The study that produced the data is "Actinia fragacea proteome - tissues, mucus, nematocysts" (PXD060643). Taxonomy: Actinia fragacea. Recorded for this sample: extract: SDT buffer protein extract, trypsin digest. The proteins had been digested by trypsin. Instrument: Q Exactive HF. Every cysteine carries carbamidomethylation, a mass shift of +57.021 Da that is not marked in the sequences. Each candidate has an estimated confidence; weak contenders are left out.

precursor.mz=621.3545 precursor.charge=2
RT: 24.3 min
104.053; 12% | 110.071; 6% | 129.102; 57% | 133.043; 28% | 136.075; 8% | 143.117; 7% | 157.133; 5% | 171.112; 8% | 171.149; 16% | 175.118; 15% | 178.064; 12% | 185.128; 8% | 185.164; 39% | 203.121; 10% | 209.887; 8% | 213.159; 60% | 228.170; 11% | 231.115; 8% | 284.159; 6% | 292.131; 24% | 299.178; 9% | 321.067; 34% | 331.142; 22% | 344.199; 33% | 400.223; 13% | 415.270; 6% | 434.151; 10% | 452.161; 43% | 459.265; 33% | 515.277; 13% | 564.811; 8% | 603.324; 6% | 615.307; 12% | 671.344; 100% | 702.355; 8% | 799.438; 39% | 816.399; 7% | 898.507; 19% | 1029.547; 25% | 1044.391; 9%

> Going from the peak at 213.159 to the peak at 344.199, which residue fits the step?
Difference 131.040, in line with methionine (M) (residue mass 131.040).

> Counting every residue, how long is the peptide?
Number of residues: 11.

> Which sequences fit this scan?
LVMVKPDGVQR
Certainty: 99%

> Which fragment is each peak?
175.118,y_1
459.265,y_4
671.344,y_6
799.438,y_7
400.223,y_7++
898.507,y_8
1029.547,y_9
515.277,y_9++
564.811,y_10++
213.159,b_2
344.199,b_3
185.164,a_2
203.121,internal VM-CO
228.170,internal VK
231.115,internal VM
104.053,imm(M)

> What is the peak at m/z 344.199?
Identity of m/z 344.199: b_3 - the first 3 residues (LVM), charge 1+.

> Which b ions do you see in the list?
b2 and b3.